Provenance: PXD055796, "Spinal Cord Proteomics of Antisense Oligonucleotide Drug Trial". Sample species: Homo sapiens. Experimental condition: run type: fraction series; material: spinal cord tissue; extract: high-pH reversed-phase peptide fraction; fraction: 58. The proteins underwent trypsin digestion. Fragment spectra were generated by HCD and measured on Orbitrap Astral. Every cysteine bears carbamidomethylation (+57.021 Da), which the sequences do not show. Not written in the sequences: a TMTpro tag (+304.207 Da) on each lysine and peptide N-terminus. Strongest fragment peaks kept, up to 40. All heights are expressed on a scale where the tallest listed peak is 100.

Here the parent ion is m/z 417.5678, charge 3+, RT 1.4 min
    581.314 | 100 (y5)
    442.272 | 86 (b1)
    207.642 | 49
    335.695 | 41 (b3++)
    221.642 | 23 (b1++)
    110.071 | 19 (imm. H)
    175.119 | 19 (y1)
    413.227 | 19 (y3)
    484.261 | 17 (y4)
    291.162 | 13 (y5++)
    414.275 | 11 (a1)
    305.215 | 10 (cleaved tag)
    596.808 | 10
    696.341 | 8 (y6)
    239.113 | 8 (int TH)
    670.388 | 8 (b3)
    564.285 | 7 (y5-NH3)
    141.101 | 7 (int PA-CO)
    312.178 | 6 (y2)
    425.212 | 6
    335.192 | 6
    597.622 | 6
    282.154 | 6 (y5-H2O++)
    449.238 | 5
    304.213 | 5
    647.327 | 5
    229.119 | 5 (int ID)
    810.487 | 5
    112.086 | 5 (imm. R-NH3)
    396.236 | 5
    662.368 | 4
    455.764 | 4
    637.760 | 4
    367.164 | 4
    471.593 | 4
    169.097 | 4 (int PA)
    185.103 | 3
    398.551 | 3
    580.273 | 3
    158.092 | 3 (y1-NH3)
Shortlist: {"HIDPATHR": "near certain"}
Molecular formula: C48[13C]7H88N16[15N]2O15; Precursor mass error: -2.9 ppm; Bonds covered: 7 of 7; Protein: Fatty acid synthase (FASN, P49327); Taxon: Homo sapiens; Observed mass: 1249.682 Da; Termini: one end was not made by the enzyme